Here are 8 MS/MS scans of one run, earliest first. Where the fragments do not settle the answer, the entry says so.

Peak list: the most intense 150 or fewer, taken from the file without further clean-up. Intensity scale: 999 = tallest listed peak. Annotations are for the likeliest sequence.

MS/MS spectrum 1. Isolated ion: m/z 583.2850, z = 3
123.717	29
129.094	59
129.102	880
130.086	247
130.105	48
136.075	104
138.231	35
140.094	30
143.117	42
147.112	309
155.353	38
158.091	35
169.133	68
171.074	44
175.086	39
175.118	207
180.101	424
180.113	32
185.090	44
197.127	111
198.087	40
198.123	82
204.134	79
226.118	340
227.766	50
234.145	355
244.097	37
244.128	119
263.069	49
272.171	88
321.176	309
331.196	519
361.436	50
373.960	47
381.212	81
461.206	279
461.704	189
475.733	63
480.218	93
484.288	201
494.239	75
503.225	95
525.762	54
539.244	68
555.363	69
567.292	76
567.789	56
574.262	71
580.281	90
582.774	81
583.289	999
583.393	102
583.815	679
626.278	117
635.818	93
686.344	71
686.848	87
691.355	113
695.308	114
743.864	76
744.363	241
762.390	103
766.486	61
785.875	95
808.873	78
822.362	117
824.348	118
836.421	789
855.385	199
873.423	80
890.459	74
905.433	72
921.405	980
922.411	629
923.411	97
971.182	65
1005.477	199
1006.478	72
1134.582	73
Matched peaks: 147.112 -> y1, 234.145 -> y2, 321.176 -> y3, 691.355 -> y6, 762.390 -> y7, 890.459 -> y8, 1005.477 -> y9, 567.292 -> y10²⁺, 635.818 -> y11²⁺, 686.344 -> y12²⁺, 743.864 -> y13²⁺, 129.102 -> y1-H2O, 130.086 -> y1-NH3, 873.423 -> y8-NH3, 494.239 -> y9-H2O²⁺, 808.873 -> y14-NH3²⁺, 197.127 -> b2-CH4SO, 130.105 -> y1-H2O M+1, 567.789 -> y10²⁺ M+1, 686.848 -> y12²⁺ M+1, 744.363 -> y13²⁺ M+1, 1006.478 -> y9 M+1
Assignment: LM(ox)DTHKDQAEQISSK isolated at M+1
Probability correct: 0.99
Explained intensity: 28%
Species: Mytilus edulis
Neutral mass: 1746.833 Da (M+1 peak)

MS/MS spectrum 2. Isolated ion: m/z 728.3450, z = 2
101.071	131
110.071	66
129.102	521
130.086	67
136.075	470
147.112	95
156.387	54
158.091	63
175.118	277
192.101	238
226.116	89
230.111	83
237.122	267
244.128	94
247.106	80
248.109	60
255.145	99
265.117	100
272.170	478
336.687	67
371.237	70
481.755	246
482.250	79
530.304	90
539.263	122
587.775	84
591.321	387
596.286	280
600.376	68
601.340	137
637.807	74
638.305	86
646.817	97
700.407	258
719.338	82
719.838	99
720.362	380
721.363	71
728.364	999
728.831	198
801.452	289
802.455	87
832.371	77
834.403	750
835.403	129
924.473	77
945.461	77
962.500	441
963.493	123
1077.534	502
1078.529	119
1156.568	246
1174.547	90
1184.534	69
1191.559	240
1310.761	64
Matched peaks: 175.118 -> y1, 272.170 -> y2, 371.237 -> y3, 591.321 -> y5, 720.362 -> y6, 834.403 -> y7, 962.500 -> y8, 481.755 -> y8²⁺, 1077.534 -> y9, 539.263 -> y9²⁺, 1191.559 -> y10, 596.286 -> y10²⁺, 646.817 -> y11²⁺, 265.117 -> b2, 1184.534 -> b10, 158.091 -> y1-NH3, 255.145 -> y2-NH3, 945.461 -> y8-NH3, 1174.547 -> y10-NH3, 587.775 -> y10-NH3²⁺, 637.807 -> y11-H2O²⁺, 638.305 -> y11-NH3²⁺, 247.106 -> b2-H2O, 237.122 -> a2, 719.338 -> parent-H2O²⁺, 719.838 -> parent-NH3²⁺, 244.128 -> internal N(deam)K, 136.075 -> immonium Y, 721.363 -> y6 M+1, 835.403 -> y7 M+1, 1078.529 -> y9 M+1
Assignment: YTNN(deam)KNEGYVPR
Probability correct: 0.99
Explained intensity: 60%
Species: Mytilus edulis
Neutral mass: 1454.675 Da

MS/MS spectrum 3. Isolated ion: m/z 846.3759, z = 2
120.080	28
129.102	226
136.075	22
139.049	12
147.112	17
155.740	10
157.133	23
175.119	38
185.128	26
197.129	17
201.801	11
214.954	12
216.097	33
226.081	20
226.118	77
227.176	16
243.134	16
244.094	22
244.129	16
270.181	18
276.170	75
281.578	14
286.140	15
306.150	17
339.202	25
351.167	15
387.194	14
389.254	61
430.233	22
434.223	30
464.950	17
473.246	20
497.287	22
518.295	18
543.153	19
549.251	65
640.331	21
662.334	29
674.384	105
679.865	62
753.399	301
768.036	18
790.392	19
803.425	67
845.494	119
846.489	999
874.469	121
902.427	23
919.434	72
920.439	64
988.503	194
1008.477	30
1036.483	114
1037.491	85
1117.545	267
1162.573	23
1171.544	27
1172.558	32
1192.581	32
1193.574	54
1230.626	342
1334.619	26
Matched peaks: 147.112 -> y1, 434.223 -> y4, 549.251 -> y5, 662.334 -> y6, 790.392 -> y7, 919.434 -> y8, 244.094 -> b2, 129.102 -> y1-H2O, 226.081 -> b2-H2O, 216.097 -> a2, 920.439 -> y8 M+1
Assignment: NENGDEIEQLDSAEK isolated at M+1
Probability correct: 0.85
Competing matches: NEN(deam)GDEIEQLDSAEK (0.05)
Explained intensity: 14%
Species: Mytilus edulis
Neutral mass: 1690.737 Da (M+1 peak)

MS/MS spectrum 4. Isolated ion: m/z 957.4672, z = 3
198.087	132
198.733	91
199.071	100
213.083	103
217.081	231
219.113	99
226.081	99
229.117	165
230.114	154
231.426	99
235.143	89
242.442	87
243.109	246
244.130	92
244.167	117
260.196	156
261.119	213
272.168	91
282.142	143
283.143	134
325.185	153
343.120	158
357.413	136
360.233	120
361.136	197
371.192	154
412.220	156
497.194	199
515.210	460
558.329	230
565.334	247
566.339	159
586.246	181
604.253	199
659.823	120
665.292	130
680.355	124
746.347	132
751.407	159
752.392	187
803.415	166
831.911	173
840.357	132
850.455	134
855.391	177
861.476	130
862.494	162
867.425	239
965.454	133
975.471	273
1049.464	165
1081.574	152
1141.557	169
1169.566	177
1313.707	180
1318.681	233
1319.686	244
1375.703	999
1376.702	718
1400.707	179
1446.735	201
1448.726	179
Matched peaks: 260.196 -> y2, 565.334 -> y5, 680.355 -> y6, 751.407 -> y7, 850.455 -> y8, 1318.681 -> y12, 1375.703 -> y13, 1446.735 -> y14, 831.911 -> y16²⁺, 867.425 -> y17²⁺, 975.471 -> y19²⁺, 1169.566 -> y23²⁺, 361.136 -> b4, 604.253 -> b7, 343.120 -> b4-H2O, 515.210 -> b6-H2O, 586.246 -> b7-H2O, 199.071 -> internal TD-H2O, 217.081 -> internal TD, 219.113 -> internal AF, 244.130 -> internal TAA, 566.339 -> y5 M+1, 1319.686 -> y12 M+1, 1376.702 -> y13 M+1
Assignment: SGTDTAAFGITDATN(deam)AGPFSHVADFSAIK
Probability correct: 0.80
Competing matches: SGTDTAAFGITDATNAGPFSHVADFSAIK isolated at M+1 (0.10)
Species: Mytilus edulis
Neutral mass: 2869.380 Da

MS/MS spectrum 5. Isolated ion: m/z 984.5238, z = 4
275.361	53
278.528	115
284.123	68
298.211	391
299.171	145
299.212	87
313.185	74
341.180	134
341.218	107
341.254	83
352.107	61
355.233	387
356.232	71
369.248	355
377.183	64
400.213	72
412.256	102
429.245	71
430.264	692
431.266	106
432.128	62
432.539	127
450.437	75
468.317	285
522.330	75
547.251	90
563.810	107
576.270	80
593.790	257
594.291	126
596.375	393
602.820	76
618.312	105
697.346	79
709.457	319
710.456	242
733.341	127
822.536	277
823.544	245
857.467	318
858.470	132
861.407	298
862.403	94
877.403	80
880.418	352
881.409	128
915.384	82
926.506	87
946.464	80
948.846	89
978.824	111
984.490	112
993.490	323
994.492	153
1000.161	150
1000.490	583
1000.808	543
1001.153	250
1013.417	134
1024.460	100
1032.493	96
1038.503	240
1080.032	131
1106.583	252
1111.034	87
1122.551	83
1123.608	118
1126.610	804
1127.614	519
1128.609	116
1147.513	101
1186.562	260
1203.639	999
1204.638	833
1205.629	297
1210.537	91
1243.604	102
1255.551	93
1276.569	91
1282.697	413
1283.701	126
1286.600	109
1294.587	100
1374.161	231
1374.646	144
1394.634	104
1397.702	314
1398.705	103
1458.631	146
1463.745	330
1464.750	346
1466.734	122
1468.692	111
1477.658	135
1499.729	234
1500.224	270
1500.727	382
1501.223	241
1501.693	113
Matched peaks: 430.264 -> y4, 857.467 -> y8, 429.245 -> y8²⁺, 1126.610 -> y11, 563.810 -> y11²⁺, 1282.697 -> y13, 1397.702 -> y14, 1499.729 -> y29²⁺, 1000.161 -> y29³⁺, 298.211 -> b3, 369.248 -> b4, 468.317 -> b5, 596.375 -> b6, 709.457 -> b7, 822.536 -> b8, 412.256 -> y4-H2O, 341.254 -> a4, 299.171 -> internal AVQ, 313.185 -> internal PSK, 341.180 -> internal KDP, 341.218 -> internal VQI, 355.233 -> internal QIL, 299.212 -> b3 M+1, 431.266 -> y4 M+1, 710.456 -> b7 M+1, 823.544 -> b8 M+1, 858.470 -> y8 M+1, 1000.490 -> y29³⁺ M+1, 1127.614 -> y11 M+1, 1128.609 -> y11 M+2, 1283.701 -> y13 M+1, 1398.705 -> y14 M+1, 1500.224 -> y29²⁺ M+1, 1500.727 -> y29²⁺ M+2, 1501.223 -> y29²⁺ M+3
Assignment: ALLAVQILLPGVSSSYYGDEIAM(ox)KN(deam)GVPATPSKDPVSK isolated at M+2
Probability correct: 0.85
Explained intensity: 47%
Neutral mass: 3934.066 Da (M+2 peak)

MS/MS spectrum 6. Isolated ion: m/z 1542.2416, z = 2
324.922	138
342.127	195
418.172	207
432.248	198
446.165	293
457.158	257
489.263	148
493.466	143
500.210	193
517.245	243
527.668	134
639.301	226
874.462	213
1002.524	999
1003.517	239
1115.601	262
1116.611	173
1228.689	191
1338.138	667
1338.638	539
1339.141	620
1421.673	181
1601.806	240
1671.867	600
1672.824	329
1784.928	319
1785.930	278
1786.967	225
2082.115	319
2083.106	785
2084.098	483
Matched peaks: 489.263 -> y5, 874.462 -> y9, 1002.524 -> y11, 1115.601 -> y12, 1228.689 -> y13, 1601.806 -> y16, 1672.824 -> y17, 2083.106 -> y21, 446.165 -> b4, 418.172 -> a4, 342.127 -> internal DPE, 457.158 -> internal DPED, 639.301 -> internal PEDPTV, 1116.611 -> y12 M+1, 2084.098 -> y21 M+1
Assignment: GSDWVDPEDPTVIAEN(deam)ELLGAANSIEAAAK
Probability correct: 0.45
Competing matches: GSDWVDPEDPTVIAENELLGAANSIEAAAK isolated at M+1 (0.35)
Neutral mass: 3082.469 Da

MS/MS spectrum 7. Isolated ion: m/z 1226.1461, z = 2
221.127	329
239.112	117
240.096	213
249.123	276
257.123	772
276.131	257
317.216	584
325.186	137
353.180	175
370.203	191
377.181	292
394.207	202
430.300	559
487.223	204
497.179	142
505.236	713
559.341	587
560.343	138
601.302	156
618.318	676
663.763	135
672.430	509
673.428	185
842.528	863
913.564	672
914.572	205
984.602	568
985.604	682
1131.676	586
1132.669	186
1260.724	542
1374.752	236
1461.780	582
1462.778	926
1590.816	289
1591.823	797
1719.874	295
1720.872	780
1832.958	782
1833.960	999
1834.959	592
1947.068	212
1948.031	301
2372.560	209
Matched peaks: 317.216 -> y3, 430.300 -> y4, 559.341 -> y5, 672.430 -> y6, 842.528 -> y8, 913.564 -> y9, 984.602 -> y10, 1131.676 -> y11, 1374.752 -> y13, 1461.780 -> y14, 1590.816 -> y15, 1719.874 -> y16, 1832.958 -> y17, 249.123 -> b2, 377.181 -> b3, 505.236 -> b4, 618.318 -> b5, 487.223 -> b4-H2O, 601.302 -> b5-NH3, 221.127 -> a2, 257.123 -> internal QQ, 276.131 -> internal FQ, 370.203 -> internal QQI, 560.343 -> y5 M+1, 673.428 -> y6 M+1, 914.572 -> y9 M+1, 985.604 -> y10 M+1, 1462.778 -> y14 M+1, 1591.823 -> y15 M+1, 1720.872 -> y16 M+1, 1833.960 -> y17 M+1, 1834.959 -> y17 M+2
Assignment: TFQQILEESDQFAAGLLELGIK isolated at M+1
Probability correct: 0.99
Explained intensity: 86%
Neutral mass: 2450.278 Da (M+1 peak)

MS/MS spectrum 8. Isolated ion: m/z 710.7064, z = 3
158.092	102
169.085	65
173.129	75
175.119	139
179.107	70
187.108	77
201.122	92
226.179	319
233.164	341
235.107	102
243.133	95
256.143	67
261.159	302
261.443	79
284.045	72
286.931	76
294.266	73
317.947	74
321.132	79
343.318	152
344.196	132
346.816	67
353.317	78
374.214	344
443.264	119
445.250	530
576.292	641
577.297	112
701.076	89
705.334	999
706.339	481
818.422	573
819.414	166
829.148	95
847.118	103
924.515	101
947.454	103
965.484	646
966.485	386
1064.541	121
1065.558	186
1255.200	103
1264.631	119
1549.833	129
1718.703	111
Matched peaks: 175.119 -> y1, 374.214 -> y3, 445.250 -> y4, 576.292 -> y5, 705.334 -> y6, 818.422 -> y7, 965.484 -> y8, 1064.541 -> y9, 1264.631 -> y11, 261.159 -> b2, 1065.558 -> b9, 158.092 -> y1-NH3, 344.196 -> b3-H2O, 443.264 -> b4-H2O, 233.164 -> a2, 173.129 -> internal TV-CO, 201.122 -> internal TV, 235.107 -> internal YA, 243.133 -> internal LE, 577.297 -> y5 M+1, 706.339 -> y6 M+1, 966.485 -> y8 M+1
Assignment: FLTVLQYAEVFLEMAAQR isolated at M+1
Probability correct: 0.98
Explained intensity: 74%
Species: Mytilus edulis
Neutral mass: 2129.097 Da (M+1 peak)

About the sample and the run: The sample is from Mytilus edulis. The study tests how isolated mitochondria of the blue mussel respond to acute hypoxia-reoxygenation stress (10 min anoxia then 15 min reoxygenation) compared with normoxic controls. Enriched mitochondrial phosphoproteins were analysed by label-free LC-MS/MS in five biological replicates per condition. Experimental condition: material: digestive gland mitochondria; extract: phosphoprotein enrichment; treatment: hypoxia-reoxygenation (10 min anoxia, 15 min reoxygenation). The enzyme used for digestion was trypsin. The mass spectrometer was Q Exactive.